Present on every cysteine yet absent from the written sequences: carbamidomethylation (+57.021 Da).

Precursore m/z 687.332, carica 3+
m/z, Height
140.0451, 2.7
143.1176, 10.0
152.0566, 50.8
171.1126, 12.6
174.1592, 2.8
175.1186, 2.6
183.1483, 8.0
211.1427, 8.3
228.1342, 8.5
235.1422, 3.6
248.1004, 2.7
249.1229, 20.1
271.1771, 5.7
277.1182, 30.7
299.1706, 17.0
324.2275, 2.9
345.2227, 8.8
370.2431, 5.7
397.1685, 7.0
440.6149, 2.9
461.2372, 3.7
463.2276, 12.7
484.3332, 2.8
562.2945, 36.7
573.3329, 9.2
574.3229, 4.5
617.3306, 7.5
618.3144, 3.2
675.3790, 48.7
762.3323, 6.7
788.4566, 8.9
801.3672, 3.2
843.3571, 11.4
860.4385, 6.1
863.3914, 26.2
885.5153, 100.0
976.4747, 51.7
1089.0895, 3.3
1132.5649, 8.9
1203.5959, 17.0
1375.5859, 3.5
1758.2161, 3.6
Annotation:
m/z 175.1186: y1+
m/z 324.2275: int PLL
m/z 397.1685: b4-H2O+
m/z 463.2276: y4+
m/z 562.2945: y5+
m/z 675.3790: y6+
m/z 788.4566: y7+
m/z 885.5153: y8+
ID: EGLDGEDQTTEPLLVNSSR
Probability correct: 0.90
Mods: none
Theoretical neutral mass: 2058.9706 Da
Share of listed intensity explained: 37%
Backbone bonds with an ion: 6 of 18
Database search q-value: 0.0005

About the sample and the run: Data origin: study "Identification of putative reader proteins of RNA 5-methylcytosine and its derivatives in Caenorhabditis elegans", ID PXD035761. organism=Caenorhabditis elegans. Conditions of this sample: material: whole worm lysate, RNA bait pulldown; time: gravid adult; medium: NGM plates with E. coli HB101. Proteins were subjected to digestion with trypsin. Tandem mass spectra were obtained on Q Exactive. These are deconvoluted peaks, so an ion of higher charge, the precursor included, can appear at its 1+ m/z.